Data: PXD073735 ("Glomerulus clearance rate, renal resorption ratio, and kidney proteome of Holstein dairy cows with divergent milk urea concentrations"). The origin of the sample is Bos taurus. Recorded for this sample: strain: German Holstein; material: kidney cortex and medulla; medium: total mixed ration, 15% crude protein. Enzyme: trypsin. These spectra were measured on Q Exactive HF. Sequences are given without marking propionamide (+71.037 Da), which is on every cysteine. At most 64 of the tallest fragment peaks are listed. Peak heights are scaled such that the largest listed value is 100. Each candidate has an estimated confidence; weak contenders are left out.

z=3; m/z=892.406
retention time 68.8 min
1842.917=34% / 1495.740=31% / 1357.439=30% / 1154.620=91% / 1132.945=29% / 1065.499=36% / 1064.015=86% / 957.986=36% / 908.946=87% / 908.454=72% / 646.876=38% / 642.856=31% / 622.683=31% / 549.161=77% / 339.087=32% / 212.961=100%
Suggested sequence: DDGNM[+15.9949]PDVPSHPQDPQGPSLEWLK 0.60 or none of these 0.40
Measured neutral mass: 2674.196 Da
Peaks accounted for:
m/z 549.161: b5
m/z 908.454: y16^2+
m/z 957.986: y17^2+
m/z 1154.620: y10